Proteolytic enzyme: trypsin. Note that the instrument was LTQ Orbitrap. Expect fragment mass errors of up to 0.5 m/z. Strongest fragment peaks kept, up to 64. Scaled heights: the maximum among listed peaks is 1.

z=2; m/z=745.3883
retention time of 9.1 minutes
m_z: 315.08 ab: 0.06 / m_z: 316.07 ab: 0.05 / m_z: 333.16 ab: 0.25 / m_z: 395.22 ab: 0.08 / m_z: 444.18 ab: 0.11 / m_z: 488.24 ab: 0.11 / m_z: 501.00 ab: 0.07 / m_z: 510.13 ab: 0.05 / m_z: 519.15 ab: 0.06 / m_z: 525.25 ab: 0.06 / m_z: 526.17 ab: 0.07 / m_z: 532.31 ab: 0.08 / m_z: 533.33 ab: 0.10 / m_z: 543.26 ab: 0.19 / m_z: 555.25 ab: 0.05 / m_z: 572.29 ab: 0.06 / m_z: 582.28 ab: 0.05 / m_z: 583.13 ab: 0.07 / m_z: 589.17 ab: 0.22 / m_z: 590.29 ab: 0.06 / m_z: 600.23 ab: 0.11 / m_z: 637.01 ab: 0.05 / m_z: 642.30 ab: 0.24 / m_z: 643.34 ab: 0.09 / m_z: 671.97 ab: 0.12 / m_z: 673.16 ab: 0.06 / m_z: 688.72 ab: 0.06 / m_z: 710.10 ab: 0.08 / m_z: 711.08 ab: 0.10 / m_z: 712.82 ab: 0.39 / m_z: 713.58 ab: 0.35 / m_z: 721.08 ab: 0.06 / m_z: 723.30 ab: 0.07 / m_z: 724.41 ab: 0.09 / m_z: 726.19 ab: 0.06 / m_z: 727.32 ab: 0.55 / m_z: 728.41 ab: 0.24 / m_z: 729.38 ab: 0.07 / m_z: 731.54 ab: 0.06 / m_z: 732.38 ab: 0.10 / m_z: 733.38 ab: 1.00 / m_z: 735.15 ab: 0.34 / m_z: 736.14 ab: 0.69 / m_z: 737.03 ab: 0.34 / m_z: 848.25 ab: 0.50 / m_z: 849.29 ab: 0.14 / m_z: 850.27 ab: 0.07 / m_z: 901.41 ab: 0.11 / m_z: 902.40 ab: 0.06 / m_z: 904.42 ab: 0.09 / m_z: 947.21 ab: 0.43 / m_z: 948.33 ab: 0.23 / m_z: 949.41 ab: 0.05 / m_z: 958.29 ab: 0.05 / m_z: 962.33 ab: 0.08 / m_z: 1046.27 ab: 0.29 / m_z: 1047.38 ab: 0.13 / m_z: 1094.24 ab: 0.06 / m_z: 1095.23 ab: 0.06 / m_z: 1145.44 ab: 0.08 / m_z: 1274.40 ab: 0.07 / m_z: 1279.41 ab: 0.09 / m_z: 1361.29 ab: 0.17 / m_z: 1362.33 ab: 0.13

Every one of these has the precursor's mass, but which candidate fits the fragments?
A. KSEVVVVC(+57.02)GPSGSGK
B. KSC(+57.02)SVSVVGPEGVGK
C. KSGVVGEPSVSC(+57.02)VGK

Best fit: A

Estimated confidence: high
What each peak is: 444.18 -> b4 | 525.25 -> b5-H2O | 526.17 -> b5-NH3 | 532.31 -> y6 | 543.26 -> b5 | 589.17 -> y7 | 590.29 -> y7 M+1 | 600.23 -> b12²⁺ | 642.30 -> b6 | 643.34 -> b6 M+1 | 723.30 -> b7-H2O | 724.41 -> b7-NH3 | 736.14 -> p-H2O²⁺ | 848.25 -> y9 | 849.29 -> y9 M+1 | 901.41 -> b8 | 902.40 -> b8 M+1 | 947.21 -> y10 | 948.33 -> y10 M+1 | 958.29 -> b9 | 1046.27 -> y11 | 1047.38 -> y11 M+1 | 1145.44 -> y12 | 1274.40 -> y13